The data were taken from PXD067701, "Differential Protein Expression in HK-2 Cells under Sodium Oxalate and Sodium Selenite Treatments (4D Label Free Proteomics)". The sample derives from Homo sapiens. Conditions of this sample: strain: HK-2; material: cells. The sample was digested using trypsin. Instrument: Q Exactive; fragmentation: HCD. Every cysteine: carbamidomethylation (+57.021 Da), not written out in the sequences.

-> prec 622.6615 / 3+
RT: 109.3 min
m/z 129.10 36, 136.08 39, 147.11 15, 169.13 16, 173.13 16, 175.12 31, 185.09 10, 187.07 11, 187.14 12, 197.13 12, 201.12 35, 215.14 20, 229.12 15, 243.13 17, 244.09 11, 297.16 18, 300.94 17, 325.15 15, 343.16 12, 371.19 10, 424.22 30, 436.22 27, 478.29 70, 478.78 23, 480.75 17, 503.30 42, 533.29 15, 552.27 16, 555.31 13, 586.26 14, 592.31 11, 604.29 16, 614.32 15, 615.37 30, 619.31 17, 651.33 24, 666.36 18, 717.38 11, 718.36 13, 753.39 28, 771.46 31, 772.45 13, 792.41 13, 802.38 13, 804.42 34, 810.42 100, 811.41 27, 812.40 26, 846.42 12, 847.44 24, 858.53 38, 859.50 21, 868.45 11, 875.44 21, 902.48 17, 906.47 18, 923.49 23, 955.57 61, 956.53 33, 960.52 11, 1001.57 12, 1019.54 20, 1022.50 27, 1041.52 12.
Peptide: EGGVVIAADMLGSYGSLAR
Assignment confidence: high, 99%
Modified residues: none
Mass error: +14.7 ppm
From protein: Proteasome subunit beta type-4 (PSMB4, P28070)
Location: 62-80
Neutral mass: 1864.963 Da
Termini: one end was not made by the enzyme
Annotation: 810.42 = y8, 503.30 = y5, 136.08 = immonium Y, 175.12 = y1, 424.22 = b5-H2O, 753.39 = y7, 812.40 = b9, 923.49 = y9, 666.36 = y6, 906.47 = y9-NH3, 325.15 = b4-H2O, 792.41 = y8-H2O, 555.31 = b6, 343.16 = b4, 244.09 = b3, 187.07 = b2, 371.19 = internal IAAD